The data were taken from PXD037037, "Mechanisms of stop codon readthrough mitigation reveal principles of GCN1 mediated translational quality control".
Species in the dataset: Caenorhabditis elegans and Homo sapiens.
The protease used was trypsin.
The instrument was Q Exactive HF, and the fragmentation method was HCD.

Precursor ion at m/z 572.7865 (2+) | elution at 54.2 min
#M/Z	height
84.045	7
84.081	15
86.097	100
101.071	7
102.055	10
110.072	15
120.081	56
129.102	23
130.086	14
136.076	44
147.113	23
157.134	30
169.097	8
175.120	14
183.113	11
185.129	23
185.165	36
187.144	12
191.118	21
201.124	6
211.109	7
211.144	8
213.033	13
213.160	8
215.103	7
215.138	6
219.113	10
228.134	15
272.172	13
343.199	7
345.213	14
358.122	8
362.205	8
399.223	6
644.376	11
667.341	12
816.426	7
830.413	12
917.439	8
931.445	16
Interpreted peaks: imm(L/I) (86.10) | imm(F) (120.08) | imm(Y) (136.08) | y1-H2O (129.10) | y1 (147.11) | b2 (228.13) | imm(K-NH3) (84.08) | y1-NH3 (130.09) | y7 (667.34) | y8 (830.41) | y9 (917.44) | y4 (362.21) | b2-NH3 (211.11)
Putative IDs:
1. INSYGTFGASK | 99%
Calculated monoisotopic mass: 1143.5560 Da
Precursor mass error: +2.1 ppm
Explained intensity: 50%
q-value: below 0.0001
Protein match: Piezo-type mechanosensitive ion channel component 1 (pezo-1, A0A061ACU2)
Residues: 594-604
Taxon: Caenorhabditis elegans
Order taken from the database: I1-N2, G5-F7, G8-S10